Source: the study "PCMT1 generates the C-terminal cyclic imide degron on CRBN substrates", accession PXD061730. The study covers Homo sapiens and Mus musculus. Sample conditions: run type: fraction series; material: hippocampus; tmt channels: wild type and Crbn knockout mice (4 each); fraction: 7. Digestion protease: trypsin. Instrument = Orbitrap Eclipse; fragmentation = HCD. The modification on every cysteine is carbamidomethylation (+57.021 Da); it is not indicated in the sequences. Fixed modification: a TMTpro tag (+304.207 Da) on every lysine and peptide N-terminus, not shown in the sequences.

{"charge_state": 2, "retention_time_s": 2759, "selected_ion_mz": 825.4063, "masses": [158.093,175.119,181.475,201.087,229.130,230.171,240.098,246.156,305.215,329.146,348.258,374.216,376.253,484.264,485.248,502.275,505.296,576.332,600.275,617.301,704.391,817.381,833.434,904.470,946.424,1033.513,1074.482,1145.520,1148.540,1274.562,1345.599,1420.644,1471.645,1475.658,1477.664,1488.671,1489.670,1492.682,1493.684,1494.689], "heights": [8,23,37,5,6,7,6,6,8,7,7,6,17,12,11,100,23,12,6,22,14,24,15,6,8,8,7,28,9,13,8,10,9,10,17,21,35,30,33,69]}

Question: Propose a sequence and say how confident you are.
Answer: AEAQEAEDQQAR (secure)

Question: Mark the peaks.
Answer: 158.093 = y1-NH3, 175.119 = y1, 201.087 = int(EA), 229.130 = y2-NH3, 246.156 = y2, 305.215 = cleaved tag, 329.146 = int(EAQ), 348.258 = a1, 374.216 = y3, 376.253 = b1, 484.264 = y4-H2O, 485.248 = y4-NH3, 502.275 = y4, 505.296 = b2, 576.332 = b3, 600.275 = y5-NH3, 617.301 = y5, 704.391 = b4, 817.381 = y7, 833.434 = b5, 904.470 = b6, 946.424 = y8, 1033.513 = b7, 1074.482 = y9, 1145.520 = y10, 1148.540 = b8, 1274.562 = y11

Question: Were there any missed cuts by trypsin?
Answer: Count: 0.

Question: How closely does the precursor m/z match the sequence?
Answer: The calculated m/z comes out at 825.4061, for an error of +0.2 ppm.